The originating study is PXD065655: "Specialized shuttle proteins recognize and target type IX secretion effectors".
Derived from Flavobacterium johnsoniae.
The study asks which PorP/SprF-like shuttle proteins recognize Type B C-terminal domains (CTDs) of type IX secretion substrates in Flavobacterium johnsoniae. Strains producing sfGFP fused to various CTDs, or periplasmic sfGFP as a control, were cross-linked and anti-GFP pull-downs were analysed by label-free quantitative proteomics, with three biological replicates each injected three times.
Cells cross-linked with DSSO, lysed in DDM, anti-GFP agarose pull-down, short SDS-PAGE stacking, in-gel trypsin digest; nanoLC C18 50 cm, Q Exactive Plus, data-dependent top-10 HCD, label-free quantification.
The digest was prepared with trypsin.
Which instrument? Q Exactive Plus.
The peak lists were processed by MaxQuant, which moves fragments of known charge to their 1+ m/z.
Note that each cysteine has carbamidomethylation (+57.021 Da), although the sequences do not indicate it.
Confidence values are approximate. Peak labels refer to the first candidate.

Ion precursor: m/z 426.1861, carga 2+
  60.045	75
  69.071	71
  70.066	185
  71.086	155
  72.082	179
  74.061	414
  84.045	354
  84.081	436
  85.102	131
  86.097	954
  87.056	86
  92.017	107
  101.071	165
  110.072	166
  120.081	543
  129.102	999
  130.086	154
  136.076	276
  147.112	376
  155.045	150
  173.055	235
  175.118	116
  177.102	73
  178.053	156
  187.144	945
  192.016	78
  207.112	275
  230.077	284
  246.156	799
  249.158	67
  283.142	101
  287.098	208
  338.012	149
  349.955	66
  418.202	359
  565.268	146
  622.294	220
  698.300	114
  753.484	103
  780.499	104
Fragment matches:
m/z 175.118: y1
m/z 246.156: y2
m/z 418.202: y4
m/z 565.268: y5
m/z 283.142: y5(2+)
m/z 622.294: y6
m/z 173.055: b2
m/z 230.077: b3
m/z 287.098: b4
m/z 155.045: b2-18
m/z 60.045: S immonium
m/z 120.081: F immonium
Assignment: [Formyl]-SGGGFGDAR
Assignment confidence: good, 85%
Alternatives: none
Formula: C34H50N12O14; Mass error: +0.8 ppm; Intensity explained: 31%; Bond coverage: 6 of 8; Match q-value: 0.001; Protein match: TonB-dependent Receptor Plug Domain (SAMN05444388_10978, A0A1M5S0F2); Neutral mass: 850.358 Da